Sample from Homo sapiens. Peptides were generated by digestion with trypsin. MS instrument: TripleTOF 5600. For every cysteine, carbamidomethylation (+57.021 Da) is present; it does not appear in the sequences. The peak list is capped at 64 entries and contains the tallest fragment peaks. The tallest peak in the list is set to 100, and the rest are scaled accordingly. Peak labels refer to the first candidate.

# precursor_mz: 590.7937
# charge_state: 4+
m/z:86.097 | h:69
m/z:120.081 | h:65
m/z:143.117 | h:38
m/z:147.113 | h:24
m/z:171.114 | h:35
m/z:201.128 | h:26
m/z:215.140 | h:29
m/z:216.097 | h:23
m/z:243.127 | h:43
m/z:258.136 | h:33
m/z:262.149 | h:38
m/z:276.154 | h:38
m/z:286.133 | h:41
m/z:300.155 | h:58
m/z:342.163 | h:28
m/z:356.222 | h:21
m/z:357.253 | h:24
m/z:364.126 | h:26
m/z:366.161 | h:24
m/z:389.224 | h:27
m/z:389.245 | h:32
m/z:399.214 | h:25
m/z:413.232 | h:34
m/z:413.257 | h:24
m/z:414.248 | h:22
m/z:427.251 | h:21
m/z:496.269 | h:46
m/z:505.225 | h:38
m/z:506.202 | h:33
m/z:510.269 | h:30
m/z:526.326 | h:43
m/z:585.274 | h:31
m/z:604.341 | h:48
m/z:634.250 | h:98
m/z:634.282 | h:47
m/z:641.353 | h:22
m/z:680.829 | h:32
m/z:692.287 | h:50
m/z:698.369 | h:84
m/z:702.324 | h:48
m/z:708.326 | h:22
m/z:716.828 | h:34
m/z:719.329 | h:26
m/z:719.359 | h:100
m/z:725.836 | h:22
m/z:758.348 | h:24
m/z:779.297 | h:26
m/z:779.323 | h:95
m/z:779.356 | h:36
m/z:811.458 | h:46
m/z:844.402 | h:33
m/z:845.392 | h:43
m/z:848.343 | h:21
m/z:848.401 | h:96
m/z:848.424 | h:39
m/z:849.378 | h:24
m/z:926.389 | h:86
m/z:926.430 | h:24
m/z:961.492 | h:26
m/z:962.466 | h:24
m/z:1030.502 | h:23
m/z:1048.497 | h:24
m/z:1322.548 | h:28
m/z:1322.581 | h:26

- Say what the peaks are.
  147.11,y1 +K
276.15,y2 +E
389.25,y3 +I
604.34,y5 +SQ
719.36,y6 +D
848.40,y7 +E
961.49,y8 +L
1048.50,y9 +S
1322.58,y11 +NC
725.84,y12++ +Q
171.11,b2 +AV
300.16,b3 +E
413.23,b4 +L
526.33,b5 +L
698.37,b7 +GD
811.46,b8 +I
702.32,y6-NH3
1030.50,y9-H2O
716.83,y12-H2O++
143.12,a2
86.10,imm. L/I

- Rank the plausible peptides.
  AVELLGDIVQNCSLEDSQIEK
Certainty: 99%

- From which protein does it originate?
  Cytochrome b-c1 complex subunit 1, mitochondrial (UQCRC1, P31930), residues 143 to 163.

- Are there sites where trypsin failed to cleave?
  Zero.

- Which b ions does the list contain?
  b2, b3, b4, b5, b7 and b8.